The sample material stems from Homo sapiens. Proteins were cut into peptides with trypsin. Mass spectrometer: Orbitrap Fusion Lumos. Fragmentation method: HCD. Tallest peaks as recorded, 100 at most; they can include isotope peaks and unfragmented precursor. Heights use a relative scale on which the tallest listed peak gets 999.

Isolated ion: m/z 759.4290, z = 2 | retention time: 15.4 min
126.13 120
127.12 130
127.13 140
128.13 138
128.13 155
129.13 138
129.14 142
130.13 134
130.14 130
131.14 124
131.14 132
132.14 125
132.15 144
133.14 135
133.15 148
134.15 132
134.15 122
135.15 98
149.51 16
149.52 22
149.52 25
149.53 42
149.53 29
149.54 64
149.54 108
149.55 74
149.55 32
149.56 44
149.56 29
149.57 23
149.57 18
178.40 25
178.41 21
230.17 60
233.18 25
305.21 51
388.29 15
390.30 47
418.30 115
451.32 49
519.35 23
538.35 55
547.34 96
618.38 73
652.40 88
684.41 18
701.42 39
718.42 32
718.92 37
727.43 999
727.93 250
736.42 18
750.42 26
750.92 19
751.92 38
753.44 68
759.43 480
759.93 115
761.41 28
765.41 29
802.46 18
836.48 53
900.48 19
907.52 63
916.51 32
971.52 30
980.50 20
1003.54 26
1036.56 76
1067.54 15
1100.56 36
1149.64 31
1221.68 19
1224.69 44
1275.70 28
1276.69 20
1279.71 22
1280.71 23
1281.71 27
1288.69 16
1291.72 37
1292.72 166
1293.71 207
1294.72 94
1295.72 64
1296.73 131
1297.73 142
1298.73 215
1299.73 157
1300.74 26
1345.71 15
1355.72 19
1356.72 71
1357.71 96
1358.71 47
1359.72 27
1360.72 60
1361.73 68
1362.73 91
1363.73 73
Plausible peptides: {"[+304.2071]-LEAM[+15.9949]TNSK[+304.2071]": "almost certain, 99%"}
Calculated mass: 1516.8416 Da | Precursor mass error: +1.2 ppm | Intensity explained: 65% | Bond coverage: 7 of 7 | From protein: Vinculin (VCL, P18206) | Position in protein: 374-381 | Taxon: Homo sapiens | Order not shown by the fragments: none
Fragment assignments:
| m/z | ion |
|---|---|
| 126.13 | reporter ion |
| 127.12 | reporter ion |
| 127.13 | reporter ion |
| 128.13 | reporter ion |
| 128.13 | reporter ion |
| 129.13 | reporter ion |
| 129.14 | reporter ion |
| 130.13 | reporter ion |
| 130.14 | reporter ion |
| 131.14 | reporter ion |
| 131.14 | reporter ion |
| 132.14 | reporter ion |
| 132.15 | reporter ion |
| 133.14 | reporter ion |
| 133.15 | reporter ion |
| 134.15 | reporter ion |
| 134.15 | reporter ion |
| 135.15 | reporter ion |
| 305.21 | tag ion |
| 390.30 | a1 |
| 418.30 | b1 |
| 451.32 | y1 |
| 519.35 | a2 |
| 538.35 | y2 |
| 547.34 | b2 |
| 618.38 | b3 |
| 652.40 | y3 |
| 701.42 | b4-CH4SO |
| 727.43 | prec-CH4SO²⁺ |
| 727.93 | prec-CH4SO²⁺ isotope |
| 736.42 | y4-NH3 |
| 750.42 | prec-H2O²⁺ |
| 750.92 | prec-H2O²⁺ isotope |
| 753.44 | y4 |
| 759.43 | prec²⁺ |
| 759.93 | prec²⁺ isotope |
| 765.41 | b4 |
| 802.46 | b5-CH4SO |
| 836.48 | y5-CH4SO |
| 900.48 | y5 |
| 907.52 | y6-CH4SO |
| 916.51 | b6-CH4SO |
| 971.52 | y6 |
| 980.50 | b6 |
| 1003.54 | b7-CH4SO |
| 1036.56 | y7-CH4SO |
| 1067.54 | b7 |
| 1100.56 | y7 |